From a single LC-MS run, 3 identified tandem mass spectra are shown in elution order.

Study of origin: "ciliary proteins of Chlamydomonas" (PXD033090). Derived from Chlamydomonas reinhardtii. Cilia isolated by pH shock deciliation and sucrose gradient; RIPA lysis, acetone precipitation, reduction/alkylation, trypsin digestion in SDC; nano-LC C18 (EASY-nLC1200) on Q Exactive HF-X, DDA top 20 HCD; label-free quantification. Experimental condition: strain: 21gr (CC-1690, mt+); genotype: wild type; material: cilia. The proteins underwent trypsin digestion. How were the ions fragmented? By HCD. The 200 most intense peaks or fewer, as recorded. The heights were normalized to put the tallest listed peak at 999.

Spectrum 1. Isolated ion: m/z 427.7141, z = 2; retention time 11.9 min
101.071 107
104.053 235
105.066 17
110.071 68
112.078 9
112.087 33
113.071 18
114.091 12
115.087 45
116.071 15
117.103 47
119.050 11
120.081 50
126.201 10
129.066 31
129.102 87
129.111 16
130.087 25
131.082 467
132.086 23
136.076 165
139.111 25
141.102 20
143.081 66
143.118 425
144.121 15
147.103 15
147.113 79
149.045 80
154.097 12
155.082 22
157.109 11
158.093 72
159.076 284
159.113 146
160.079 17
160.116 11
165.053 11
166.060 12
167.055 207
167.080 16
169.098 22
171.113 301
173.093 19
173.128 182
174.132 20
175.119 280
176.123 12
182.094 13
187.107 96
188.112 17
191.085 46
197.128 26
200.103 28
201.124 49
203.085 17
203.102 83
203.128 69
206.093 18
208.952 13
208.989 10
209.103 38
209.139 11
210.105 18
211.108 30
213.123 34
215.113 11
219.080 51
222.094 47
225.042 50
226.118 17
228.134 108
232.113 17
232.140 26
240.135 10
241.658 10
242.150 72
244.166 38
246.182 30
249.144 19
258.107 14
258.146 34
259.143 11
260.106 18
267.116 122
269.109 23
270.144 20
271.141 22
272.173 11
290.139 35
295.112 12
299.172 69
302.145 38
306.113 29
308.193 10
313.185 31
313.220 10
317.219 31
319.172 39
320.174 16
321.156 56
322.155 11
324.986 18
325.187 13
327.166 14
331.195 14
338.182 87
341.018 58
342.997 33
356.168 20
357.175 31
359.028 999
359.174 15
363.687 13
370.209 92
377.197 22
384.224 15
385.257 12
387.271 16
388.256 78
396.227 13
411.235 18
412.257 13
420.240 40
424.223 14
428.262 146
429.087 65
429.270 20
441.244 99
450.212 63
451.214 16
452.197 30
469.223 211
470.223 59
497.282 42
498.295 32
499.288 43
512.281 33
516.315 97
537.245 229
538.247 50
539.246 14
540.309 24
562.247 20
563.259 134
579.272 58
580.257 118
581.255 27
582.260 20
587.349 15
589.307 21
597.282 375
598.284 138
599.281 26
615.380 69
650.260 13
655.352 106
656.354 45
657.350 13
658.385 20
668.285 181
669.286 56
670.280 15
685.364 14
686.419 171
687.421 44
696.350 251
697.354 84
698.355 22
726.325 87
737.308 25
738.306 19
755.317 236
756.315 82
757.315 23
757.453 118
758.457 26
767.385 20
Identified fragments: 131.082: a2, 597.282: y4, 159.076: b2, 175.119: y1, 696.350: y5, 104.053: immonium M, 469.223: y3, 136.076: immonium Y, 598.284: y4 isotope, 580.257: y4-NH3, 101.071: immonium Q, 338.182: y2, 697.354: y5 isotope, 158.093: y1-NH3, 299.172: int(AVQ), 470.223: y3 isotope, 579.272: y4-H2O, 321.156: y2-NH3, 258.146: b3, 112.087: immonium R-NH3, 452.197: y3-NH3, 581.255: y4-NH3 isotope, 132.086: a2 isotope, 698.355: y5 2nd isotope, 582.260: y4-NH3 2nd isotope, 767.385: y6, 160.079: b2 isotope, 451.214: y3-H2O, 320.174: y2-H2O, 359.174: int(VQM), 176.123: y1 isotope, 157.109: y1-H2O, 240.135: b3-H2O
Likeliest peptide: SAVQMYR [99%]
Molecular formula: C36H59N11O11S
Calculated monoisotopic mass: 853.4116 Da
Precursor mass error: +2.4 ppm
Matched intensity: 30%
Bond coverage: 6 of 6
Stretches of unproven order: none

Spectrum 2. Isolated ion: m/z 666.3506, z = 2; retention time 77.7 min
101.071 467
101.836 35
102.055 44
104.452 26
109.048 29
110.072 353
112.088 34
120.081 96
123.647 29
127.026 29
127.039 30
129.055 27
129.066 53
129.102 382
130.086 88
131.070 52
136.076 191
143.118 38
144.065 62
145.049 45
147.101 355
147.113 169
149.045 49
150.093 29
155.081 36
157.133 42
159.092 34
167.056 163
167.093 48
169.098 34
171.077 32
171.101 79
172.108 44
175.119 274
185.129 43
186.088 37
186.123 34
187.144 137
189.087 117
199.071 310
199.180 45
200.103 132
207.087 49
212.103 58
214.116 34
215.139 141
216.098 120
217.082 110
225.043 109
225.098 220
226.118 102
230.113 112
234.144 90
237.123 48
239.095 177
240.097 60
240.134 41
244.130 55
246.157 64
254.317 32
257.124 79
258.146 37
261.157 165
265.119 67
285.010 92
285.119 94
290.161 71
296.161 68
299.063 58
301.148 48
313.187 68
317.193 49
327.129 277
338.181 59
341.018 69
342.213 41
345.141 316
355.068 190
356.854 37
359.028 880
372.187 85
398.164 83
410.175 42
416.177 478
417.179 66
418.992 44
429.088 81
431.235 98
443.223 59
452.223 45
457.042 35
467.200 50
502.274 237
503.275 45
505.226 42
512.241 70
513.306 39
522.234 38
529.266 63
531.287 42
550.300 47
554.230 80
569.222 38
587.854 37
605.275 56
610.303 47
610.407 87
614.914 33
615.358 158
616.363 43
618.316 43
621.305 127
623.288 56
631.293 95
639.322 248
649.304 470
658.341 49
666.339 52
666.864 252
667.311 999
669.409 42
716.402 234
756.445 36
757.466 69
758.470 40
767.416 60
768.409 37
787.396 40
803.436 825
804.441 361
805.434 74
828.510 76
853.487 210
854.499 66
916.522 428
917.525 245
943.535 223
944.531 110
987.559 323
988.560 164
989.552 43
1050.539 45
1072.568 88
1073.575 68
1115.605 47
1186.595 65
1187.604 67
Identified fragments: 803.436: y8, 416.177: b4, 101.071: immonium Q, 916.522: y9, 804.441: y8 isotope, 987.559: y10, 345.141: b3, 199.071: b2-H2O, 327.129: b3-H2O, 175.119: y1, 917.525: y9 isotope, 502.274: y5, 716.402: y7, 988.560: y10 isotope, 615.358: y6, 189.087: a2, 217.082: b2, 431.235: y4, 398.164: b4-H2O, 257.124: int(ANA), 512.241: b5-NH3, 313.187: int(QAL), 417.179: b4 isotope, 246.157: y2, 529.266: b5, 317.193: y3, 301.148: int(TQA), 503.275: y5 isotope, 616.363: y6 isotope, 112.088: immonium R-NH3
Likeliest peptide: DTQALSTLANAAR [99%]
Molecular formula: C54H94N18O21
Calculated monoisotopic mass: 1330.6841 Da
Precursor mass error: +1.9 ppm
Matched intensity: 35%
Bond coverage: 11 of 12
Stretches of unproven order: D1-T2

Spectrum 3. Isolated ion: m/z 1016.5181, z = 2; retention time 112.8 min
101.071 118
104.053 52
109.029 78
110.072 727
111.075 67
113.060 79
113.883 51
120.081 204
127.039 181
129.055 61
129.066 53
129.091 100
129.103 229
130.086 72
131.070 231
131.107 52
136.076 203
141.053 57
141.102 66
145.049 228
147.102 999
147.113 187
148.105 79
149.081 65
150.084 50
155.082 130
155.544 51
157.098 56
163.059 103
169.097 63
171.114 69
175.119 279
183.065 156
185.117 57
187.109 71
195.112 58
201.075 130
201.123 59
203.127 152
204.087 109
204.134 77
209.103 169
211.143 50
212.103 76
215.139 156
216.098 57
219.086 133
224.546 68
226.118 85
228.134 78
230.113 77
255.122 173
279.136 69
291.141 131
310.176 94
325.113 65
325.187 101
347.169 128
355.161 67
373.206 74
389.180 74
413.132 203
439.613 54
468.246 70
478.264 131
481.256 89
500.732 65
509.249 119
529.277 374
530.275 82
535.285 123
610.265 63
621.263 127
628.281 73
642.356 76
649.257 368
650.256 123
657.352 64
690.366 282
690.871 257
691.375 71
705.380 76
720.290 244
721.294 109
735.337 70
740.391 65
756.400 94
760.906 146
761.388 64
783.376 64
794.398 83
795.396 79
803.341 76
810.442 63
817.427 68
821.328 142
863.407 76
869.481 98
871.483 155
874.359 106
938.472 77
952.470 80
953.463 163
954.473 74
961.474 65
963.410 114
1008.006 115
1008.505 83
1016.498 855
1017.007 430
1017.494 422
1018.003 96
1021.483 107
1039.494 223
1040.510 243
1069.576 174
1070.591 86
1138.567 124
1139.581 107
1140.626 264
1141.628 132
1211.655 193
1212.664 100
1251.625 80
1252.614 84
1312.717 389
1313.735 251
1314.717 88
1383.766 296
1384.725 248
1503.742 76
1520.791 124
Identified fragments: 1016.498: prec^2, 110.072: immonium H, 1017.007: prec^2 isotope, 1312.717: y13, 529.277: y5, 649.257: b6, 1383.766: y14, 175.119: y1, 1140.626: y11, 720.290: b7, 413.132: b4, 1211.655: y12, 1069.576: y10, 760.906: y15^2, 821.328: b8, 1141.628: y11 isotope, 621.263: a6, 1520.791: y15, 650.256: b6 isotope, 101.071: immonium Q, 1008.006: prec-NH3^2, 963.410: b10, 721.294: b7 isotope, 874.359: b9-H2O, 325.187: int(NLP), 1212.664: y12 isotope, 869.481: y8, 756.400: y7, 226.118: int(PAG), 1008.505: prec-NH3^2 isotope, 952.470: y19-NH3^2, 230.113: int(AAS), 642.356: y6, 1503.742: b15, 212.103: int(AAS-H2O), 803.341: b8-H2O, 355.161: int(PAGE), 111.075: immonium H isotope, 810.442: y16^2
Likeliest peptide: [-17.0265]-QGEDVHATAASLLNLPAGER [90%]
Molecular formula: C86H138N26O31
Calculated monoisotopic mass: 2031.0021 Da
Precursor mass error: +9.6 ppm
Matched intensity: 40%
Bond coverage: 12 of 19
Stretches of unproven order: Q1-D4, S11-L12, P16-E19